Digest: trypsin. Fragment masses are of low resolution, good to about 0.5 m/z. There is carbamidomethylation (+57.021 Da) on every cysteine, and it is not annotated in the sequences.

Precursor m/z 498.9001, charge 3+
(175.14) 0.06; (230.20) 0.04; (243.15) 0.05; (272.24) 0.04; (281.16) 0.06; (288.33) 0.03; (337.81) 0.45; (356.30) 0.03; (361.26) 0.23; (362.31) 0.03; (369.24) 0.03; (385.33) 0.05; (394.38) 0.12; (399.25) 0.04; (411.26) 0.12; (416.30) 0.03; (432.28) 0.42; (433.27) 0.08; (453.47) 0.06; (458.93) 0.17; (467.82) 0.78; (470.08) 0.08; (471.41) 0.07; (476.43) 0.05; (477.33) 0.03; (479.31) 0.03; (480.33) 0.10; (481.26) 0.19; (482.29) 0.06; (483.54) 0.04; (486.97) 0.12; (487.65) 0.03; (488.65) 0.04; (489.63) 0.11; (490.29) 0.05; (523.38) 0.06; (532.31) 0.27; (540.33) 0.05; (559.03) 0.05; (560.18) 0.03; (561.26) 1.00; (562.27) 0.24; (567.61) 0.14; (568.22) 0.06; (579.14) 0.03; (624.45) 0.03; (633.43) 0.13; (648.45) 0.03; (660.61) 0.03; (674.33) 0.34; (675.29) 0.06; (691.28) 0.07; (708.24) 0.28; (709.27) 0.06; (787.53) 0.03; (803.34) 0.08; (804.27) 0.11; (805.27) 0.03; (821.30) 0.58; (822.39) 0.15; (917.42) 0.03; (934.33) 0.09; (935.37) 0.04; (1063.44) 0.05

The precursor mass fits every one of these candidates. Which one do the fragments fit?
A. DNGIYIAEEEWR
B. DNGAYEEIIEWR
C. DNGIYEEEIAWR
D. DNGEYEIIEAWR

Chosen: D (DNGEYEIIEAWR). b and y ions matched to peaks: 5 for A, 6 for B, 10 for C and 19 for D.

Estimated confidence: 99%
Fragment matches: 175.14 (y1); 230.20 (b2); 337.81 (y5(2+)); 361.26 (y2); 362.31 (y2 isotope); 394.38 (y6(2+)); 411.26 (b7(2+)); 432.28 (y3); 433.27 (y3 isotope); 458.93 (y7(2+) or b8-H2O(2+)); 467.82 (b8(2+)); 532.31 (b9(2+)); 540.33 (y8(2+)); 561.26 (y4); 562.27 (y4 isotope); 567.61 (b10(2+)); 579.14 (b5); 633.43 (y10(2+)); 674.33 (y5); 675.29 (y5 isotope); 708.24 (b6); 709.27 (b6 isotope); 787.53 (y6); 803.34 (b7-H2O); 804.27 (b7-NH3); 805.27 (b7-NH3 isotope); 821.30 (b7); 822.39 (b7 isotope); 917.42 (b8-NH3); 934.33 (b8); 935.37 (b8 isotope); 1063.44 (b9)